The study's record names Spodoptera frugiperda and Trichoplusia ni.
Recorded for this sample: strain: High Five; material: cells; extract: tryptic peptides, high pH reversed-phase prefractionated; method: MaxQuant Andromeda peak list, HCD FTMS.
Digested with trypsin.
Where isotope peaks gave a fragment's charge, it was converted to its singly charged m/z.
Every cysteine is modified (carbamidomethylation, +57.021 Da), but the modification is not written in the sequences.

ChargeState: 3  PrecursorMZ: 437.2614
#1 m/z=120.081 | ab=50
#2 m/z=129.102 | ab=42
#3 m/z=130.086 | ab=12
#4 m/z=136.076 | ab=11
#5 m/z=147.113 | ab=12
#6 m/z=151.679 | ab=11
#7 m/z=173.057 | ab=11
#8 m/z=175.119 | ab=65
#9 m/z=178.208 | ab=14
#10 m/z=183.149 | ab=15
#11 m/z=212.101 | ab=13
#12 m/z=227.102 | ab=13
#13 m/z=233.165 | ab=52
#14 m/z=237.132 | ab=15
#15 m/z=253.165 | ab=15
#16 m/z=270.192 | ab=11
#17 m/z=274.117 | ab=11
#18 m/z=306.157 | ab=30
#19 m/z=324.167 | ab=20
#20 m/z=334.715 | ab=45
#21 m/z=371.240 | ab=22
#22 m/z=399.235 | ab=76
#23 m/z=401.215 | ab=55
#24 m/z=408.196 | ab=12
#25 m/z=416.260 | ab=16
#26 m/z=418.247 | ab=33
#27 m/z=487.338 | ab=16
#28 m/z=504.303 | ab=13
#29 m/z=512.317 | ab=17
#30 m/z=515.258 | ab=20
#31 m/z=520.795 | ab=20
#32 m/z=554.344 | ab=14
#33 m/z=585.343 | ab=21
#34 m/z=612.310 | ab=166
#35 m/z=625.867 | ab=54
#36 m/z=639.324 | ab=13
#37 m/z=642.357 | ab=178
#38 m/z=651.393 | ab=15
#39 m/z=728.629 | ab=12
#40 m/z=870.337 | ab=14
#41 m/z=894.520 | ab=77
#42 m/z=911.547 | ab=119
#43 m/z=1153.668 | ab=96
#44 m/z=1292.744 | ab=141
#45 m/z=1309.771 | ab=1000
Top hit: RIELRPELQR
ID confidence: 99%
Theoretical neutral mass: 1308.7626 Da
Mass error: -0.2 ppm
Bonds covered: 8 of 9
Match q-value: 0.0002
Observed mass: 1308.762 Da
Order taken from the database: P6-E7
Peaks accounted for:
175.119	y1+
253.165	b2-NH3+
270.192	b2+
334.715	b5++
371.240	a3+
399.235	b3+
416.260	y3+
504.303	b8++
512.317	b4+
520.795	y8++
642.357	y5+
651.393	b5-NH3+
894.520	b7+
911.547	y7+
1153.668	y9+
1309.771	parent+